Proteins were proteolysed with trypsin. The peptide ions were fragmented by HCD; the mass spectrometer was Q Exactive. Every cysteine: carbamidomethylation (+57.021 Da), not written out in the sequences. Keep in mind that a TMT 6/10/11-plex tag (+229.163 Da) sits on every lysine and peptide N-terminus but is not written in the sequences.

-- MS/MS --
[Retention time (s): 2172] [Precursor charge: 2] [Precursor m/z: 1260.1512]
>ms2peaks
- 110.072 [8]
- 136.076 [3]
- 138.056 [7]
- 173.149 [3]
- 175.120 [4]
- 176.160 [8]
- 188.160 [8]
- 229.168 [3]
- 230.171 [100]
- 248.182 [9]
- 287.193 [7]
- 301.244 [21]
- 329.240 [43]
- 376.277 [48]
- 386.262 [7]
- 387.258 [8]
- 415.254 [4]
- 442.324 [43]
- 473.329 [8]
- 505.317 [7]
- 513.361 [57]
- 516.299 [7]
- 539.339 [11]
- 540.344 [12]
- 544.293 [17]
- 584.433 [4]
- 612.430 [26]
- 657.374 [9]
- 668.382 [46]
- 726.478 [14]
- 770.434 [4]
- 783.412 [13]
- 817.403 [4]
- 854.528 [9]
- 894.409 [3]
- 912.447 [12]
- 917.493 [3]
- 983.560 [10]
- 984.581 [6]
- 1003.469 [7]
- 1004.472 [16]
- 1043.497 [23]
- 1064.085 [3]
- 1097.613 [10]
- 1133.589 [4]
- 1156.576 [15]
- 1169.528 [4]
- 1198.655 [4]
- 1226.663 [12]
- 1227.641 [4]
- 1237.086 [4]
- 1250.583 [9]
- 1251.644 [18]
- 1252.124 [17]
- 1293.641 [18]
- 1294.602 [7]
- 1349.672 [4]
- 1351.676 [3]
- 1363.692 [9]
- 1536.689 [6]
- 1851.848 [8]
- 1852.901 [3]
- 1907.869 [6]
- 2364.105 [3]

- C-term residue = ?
  Lysine, K.

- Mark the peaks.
  376.277	y1+
505.317	y2+
668.382	y3+
783.412	y4+
912.447	y5+
1043.497	y6+
1156.576	y7+
1293.641	y8+
1907.869	y13+
329.240	b1+
442.324	b2+
513.361	b3+
612.430	b4+
726.478	b5+
854.528	b6+
1097.613	b8+
1226.663	b9+
301.244	a1+
584.433	a4+
1251.644	parent-NH3++
110.072	immonium H
136.076	immonium Y
230.171	intact tag

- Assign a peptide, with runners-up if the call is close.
  VLAVNQENEHLMEDYEK (prob. 0.99)